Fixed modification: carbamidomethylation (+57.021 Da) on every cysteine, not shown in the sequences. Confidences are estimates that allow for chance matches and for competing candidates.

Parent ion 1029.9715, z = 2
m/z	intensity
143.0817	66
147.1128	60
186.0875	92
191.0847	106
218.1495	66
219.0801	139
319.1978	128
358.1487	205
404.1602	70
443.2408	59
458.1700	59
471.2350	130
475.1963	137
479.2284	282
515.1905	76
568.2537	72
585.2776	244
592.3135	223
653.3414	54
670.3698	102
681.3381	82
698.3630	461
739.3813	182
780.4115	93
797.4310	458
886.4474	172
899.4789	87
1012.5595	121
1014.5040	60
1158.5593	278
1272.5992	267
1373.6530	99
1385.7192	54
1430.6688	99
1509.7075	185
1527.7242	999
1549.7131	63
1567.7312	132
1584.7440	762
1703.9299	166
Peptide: SMANAGPGTNGSQFFLCTAK (confident, 99%)
Mods: only the fixed ones
Calculated monoisotopic mass: 2057.9299 Da
Intensity explained: 65%
Backbone bonds with an ion: 16 of 19
Source protein: Peptidyl-prolyl cis-trans isomerase (NEMVEDRAFT_v1g237586, A7SXN2)
Position in protein: 98-117
Organism: Nematostella vectensis
Neutral mass: 2057.928 Da
Specificity: one end was not made by the enzyme
Order not fixed by the main ion series: S1-M2, A3-N4, G11-S12
Explained peaks:
* 147.1128 = y1
* 218.1495 = y2
* 319.1978 = y3
* 479.2284 = y4
* 592.3135 = y5
* 739.3813 = y6
* 886.4474 = y7
* 1014.5040 = y8
* 1158.5593 = y10
* 1272.5992 = y11
* 1373.6530 = y12
* 1430.6688 = y13
* 1527.7242 = y14
* 1584.7440 = y15
* 219.0801 = b2
* 404.1602 = b4
* 475.1963 = b5
* 1509.7075 = y14-H2O
* 1567.7312 = y15-NH3
* 458.1700 = b5-NH3
* 515.1905 = b6-NH3
* 191.0847 = a2
* 186.0875 = int. AN

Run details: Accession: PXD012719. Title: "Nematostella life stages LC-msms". Derived from Nematostella vectensis. Protease for the digest: trypsin. Data acquired on Q Exactive. Multiply charged fragments may be listed at their singly charged m/z, since the data were charge-deconvoluted.